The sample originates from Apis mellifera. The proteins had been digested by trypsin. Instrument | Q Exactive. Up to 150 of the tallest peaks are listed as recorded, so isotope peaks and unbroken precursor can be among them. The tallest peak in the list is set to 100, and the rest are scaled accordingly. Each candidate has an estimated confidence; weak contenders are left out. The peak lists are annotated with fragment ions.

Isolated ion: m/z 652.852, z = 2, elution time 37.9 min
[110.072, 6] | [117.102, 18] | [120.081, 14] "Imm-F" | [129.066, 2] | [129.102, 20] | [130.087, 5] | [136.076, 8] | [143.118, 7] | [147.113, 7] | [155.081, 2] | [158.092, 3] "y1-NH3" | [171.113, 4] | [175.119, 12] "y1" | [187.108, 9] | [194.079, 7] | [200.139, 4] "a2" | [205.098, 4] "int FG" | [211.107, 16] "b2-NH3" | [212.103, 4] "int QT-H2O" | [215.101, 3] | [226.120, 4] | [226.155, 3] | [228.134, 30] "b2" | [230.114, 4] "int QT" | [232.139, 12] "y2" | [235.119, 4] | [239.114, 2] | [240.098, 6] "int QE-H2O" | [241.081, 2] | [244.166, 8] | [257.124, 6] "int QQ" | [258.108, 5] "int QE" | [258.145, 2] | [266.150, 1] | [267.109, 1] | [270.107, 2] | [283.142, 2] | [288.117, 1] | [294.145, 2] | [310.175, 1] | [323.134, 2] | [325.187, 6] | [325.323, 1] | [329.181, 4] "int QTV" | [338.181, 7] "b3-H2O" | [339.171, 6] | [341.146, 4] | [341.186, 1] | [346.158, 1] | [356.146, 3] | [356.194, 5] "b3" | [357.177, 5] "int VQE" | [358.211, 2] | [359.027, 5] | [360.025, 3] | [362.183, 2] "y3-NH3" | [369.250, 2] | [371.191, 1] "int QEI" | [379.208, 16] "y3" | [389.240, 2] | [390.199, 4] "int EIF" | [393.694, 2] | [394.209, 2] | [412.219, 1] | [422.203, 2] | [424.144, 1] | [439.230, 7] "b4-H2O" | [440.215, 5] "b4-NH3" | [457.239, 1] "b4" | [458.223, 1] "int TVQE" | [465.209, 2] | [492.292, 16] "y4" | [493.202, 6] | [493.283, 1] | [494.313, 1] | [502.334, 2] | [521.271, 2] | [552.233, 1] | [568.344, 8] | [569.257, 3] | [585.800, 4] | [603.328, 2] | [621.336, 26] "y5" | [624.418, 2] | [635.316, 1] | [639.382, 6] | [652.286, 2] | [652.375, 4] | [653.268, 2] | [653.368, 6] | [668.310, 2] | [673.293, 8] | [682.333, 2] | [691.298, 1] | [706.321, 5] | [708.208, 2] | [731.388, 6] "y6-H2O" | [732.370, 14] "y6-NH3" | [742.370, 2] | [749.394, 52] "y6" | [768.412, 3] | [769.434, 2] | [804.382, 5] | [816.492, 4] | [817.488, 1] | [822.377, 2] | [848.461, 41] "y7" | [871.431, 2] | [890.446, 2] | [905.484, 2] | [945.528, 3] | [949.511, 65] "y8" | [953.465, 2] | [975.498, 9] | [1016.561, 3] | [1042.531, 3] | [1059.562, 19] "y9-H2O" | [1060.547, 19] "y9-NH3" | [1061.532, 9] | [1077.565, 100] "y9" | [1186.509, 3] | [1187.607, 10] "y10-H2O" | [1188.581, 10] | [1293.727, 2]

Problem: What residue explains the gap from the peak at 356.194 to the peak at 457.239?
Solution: The gap equals 101.045 and corresponds to threonine (T), which has a residue mass of 101.048.

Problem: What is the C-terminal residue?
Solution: Arginine, written R.

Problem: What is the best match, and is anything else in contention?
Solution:
#1 VQQTVQEIFGR, probability 0.99